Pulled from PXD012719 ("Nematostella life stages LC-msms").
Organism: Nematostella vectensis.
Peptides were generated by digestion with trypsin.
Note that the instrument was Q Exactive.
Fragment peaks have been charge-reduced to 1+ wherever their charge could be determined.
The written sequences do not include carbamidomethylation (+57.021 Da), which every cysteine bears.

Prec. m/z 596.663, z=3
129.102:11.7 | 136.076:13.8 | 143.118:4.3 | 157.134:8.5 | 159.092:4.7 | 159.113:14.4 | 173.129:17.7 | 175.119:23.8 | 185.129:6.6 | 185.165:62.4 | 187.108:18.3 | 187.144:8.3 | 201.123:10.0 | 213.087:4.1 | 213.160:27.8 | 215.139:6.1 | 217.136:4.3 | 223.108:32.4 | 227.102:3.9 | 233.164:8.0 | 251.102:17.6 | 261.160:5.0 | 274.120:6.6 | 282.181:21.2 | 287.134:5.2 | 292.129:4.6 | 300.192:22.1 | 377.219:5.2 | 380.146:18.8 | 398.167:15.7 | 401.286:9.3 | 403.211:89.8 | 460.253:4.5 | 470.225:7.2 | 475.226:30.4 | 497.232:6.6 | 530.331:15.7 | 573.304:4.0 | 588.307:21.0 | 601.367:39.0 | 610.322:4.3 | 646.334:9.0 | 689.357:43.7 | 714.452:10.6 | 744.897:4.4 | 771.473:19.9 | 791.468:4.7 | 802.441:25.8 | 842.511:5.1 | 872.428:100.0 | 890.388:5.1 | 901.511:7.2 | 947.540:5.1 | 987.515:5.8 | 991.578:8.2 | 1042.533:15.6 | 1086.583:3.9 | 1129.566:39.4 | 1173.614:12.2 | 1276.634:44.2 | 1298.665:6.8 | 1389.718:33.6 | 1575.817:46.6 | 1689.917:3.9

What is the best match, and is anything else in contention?
VLSVLFSGLPEKDPMR
Confidence: very strong, 99%
Lower-ranked matches: none found

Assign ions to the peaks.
[(175.119, "y1+"), (403.211, "y3+"), (646.334, "y5+"), (872.428, "y7+"), (1042.533, "y9+"), (1129.566, "y10+"), (1276.634, "y11+"), (1389.718, "y12+"), (744.897, "y13++"), (1575.817, "y14+"), (213.160, "b2+"), (300.192, "b3+"), (282.181, "b3-H2O+"), (185.165, "a2+"), (159.113, "SV-CO internal"), (173.129, "LS-CO internal"), (187.108, "SV internal"), (201.123, "LS internal"), (213.087, "DP internal"), (227.102, "PE internal"), (233.164, "LF-CO internal"), (261.160, "LF internal"), (274.120, "FSG-H2O internal"), (292.129, "FSG internal"), (470.225, "PEKD internal")]

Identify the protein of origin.
Eukaryotic translation initiation factor 3 subunit M (v1g192238, A7SPX9), residues 107 to 122.

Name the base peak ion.
At m/z 872.428: y7+, corresponding to the last 7 residues (PEKDPMR), charge 1+.

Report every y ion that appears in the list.
y1, y3, y5, y7, y9, y10, y11, y12, y13 and y14.

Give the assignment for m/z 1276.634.
Peak m/z 1276.634 -> y11+: the last 11 residues (FSGLPEKDPMR), charge 1+.